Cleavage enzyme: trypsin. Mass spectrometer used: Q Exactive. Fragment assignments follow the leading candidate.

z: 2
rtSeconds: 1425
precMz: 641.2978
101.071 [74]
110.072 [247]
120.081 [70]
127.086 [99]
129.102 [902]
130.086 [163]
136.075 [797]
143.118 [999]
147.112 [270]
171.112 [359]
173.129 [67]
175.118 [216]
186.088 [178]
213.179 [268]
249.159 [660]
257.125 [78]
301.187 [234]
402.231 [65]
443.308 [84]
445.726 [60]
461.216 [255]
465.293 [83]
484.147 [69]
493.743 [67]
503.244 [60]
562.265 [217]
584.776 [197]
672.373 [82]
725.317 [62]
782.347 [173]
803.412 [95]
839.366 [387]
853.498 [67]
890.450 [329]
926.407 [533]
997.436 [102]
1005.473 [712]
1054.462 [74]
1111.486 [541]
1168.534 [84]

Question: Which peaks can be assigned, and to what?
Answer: 129.102 [y1-H2O]; 130.086 [y1-NH3]; 136.075 [Y immonium]; 143.118 [a2]; 147.112 [y1]; 171.112 [b2]; 186.088 [internal-GGA]; 301.187 [y3]; 461.216 [y4]; 562.265 [y5]; 725.317 [y6]; 782.347 [y7]; 839.366 [y8]; 926.407 [y9]; 997.436 [y10]; 1054.462 [y11]; 1111.486 [y12]

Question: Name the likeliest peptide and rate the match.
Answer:
1. AVGGASGGYTC[Carbamidomethyl]GPK - firm, 99%